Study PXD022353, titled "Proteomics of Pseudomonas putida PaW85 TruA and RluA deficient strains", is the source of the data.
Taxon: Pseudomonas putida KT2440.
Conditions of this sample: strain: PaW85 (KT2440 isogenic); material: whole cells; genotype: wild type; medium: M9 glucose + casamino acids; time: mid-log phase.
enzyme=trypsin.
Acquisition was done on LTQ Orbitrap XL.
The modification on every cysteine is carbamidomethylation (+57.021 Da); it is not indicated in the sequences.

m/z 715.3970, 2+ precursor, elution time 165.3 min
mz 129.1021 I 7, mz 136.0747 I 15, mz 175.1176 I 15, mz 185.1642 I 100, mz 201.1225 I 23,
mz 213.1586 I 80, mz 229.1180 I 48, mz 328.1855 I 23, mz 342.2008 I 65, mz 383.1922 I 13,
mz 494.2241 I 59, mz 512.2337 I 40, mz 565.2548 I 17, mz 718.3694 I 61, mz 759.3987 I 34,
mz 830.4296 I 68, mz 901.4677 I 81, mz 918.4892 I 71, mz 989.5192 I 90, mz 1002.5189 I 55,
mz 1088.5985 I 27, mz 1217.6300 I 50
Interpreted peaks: y1 at 175.12 | a2 at 185.16 | int. SI at 201.12 | b2 at 213.16 | int. VE at 229.12 | int. VEV at 328.19 | b3 at 342.20 | y6 at 718.37 | y8 at 918.49 | y9 at 989.52 | y10 at 1088.60 | y11 at 1217.63
Top hit: LVEVASIAELETR (0.99)
Elemental formula: C62H108N16O22
Error: -2.1 ppm
Matched intensity: 63%
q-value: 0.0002
Protein: DNA-binding response regulator (PP_1635, Q88MD8)
Protein's organism: Pseudomonas putida
Precursor neutral mass: 1428.779 Da